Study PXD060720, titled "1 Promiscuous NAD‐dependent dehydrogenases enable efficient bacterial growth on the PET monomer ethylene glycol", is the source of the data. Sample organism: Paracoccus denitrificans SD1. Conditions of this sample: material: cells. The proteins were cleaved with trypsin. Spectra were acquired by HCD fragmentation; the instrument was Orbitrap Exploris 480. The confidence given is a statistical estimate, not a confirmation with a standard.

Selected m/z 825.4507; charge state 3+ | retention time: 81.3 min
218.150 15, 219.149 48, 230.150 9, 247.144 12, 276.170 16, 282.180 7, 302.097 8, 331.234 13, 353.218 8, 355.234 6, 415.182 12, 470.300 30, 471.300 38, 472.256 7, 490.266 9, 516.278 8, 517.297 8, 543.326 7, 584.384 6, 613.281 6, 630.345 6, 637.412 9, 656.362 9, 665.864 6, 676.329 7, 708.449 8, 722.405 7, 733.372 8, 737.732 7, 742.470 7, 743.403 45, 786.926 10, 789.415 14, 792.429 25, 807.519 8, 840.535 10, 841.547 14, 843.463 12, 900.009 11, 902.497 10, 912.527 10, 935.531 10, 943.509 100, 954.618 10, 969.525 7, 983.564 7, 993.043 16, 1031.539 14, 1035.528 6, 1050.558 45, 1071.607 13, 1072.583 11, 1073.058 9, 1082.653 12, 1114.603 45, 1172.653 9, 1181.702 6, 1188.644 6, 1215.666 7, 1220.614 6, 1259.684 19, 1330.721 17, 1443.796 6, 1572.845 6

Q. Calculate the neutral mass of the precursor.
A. Computed: 2473.330 Da. Method: (m/z − 1.00728) × 3.

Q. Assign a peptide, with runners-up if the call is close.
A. VFKDDALIELASTKPLSEADLAK (confidence 0.99)

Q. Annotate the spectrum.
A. y9 = 943.51, a2 = 219.15, y21 2+ = 1114.60, y20 2+ = 1050.56, y21 3+ = 743.40, y22 3+ = 792.43, y12 = 1259.68, y13 = 1330.72, y19 2+ = 993.04, int. FK = 276.17, y2 = 218.15, b9 = 1031.54, b7 = 789.42, y3 = 331.23, y10 = 1071.61, b2 = 247.14, y16 2+ = 843.46, int. DDAL = 415.18, y17 2+ = 900.01, y18 2+ = 935.53, y15 2+ = 786.93, b8 = 902.50, y11 = 1172.65, b4 = 490.27, int. TK = 230.15, b9 2+ = 516.28, int. DDA = 302.10, y7 = 733.37, y5 = 517.30, y14 2+ = 722.41, y9 2+ = 472.26, b6 = 676.33, b11 = 1215.67, y15 = 1572.85, y14 = 1443.80, y12 2+ = 630.35, y13 2+ = 665.86, int. PLSEAD = 613.28